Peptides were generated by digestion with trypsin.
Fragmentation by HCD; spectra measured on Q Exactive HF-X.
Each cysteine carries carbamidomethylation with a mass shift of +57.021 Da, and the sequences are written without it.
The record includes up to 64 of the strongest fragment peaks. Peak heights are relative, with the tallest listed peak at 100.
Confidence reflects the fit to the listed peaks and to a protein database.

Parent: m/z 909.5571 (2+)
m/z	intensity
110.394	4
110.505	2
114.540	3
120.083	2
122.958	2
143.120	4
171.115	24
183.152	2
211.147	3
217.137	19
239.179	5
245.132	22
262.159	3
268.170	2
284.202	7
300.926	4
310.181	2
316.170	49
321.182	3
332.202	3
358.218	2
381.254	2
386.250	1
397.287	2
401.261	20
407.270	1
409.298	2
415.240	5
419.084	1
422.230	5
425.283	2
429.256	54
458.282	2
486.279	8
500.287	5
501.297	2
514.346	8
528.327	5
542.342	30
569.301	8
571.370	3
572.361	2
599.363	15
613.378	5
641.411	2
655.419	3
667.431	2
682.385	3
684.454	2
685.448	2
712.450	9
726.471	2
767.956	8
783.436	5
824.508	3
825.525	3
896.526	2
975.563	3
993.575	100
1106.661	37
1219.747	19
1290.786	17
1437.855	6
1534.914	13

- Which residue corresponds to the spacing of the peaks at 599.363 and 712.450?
  The observed gap, 113.087, agrees with the residue mass of leucine or isoleucine (L/I), 113.084.

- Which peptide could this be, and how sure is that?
  VALPFAIIPLTIFTSSK, confident

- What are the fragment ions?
  - 321.18: y3+
- 422.23: y4+
- 569.30: y5+
- 682.39: y6+
- 783.44: y7+
- 896.53: y8+
- 993.58: y9+
- 1106.66: y10+
- 1219.75: y11+
- 1290.79: y12+
- 1437.86: y13+
- 1534.91: y14+
- 767.96: y14++
- 824.51: y15++
- 171.12: b2+
- 284.20: b3+
- 381.25: b4+
- 528.33: b5+
- 599.36: b6+
- 712.45: b7+
- 975.56: y9-H2O+
- 143.12: a2+
- 571.37: a6+
- 684.45: a7+
- 183.15: internal LP-CO
- 211.15: internal LP
- 217.14: internal PF-CO
- 245.13: internal PF
- 316.17: internal PFA
- 332.20: internal FAI
- 358.22: internal LPF
- 425.28: internal IPLT
- 429.26: internal ALPF
- 542.34: internal PFAII
- 120.08: immonium F

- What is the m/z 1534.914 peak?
  m/z 1534.914 is labelled y14+, which refers to the last 14 residues (PFAIIPLTIFTSSK), charge 1+.

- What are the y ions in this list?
  y3, y4, y5, y6, y7, y8, y9, y10, y11, y12, y13, y14 and y15.

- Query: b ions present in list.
  b2, b3, b4, b5, b6 and b7.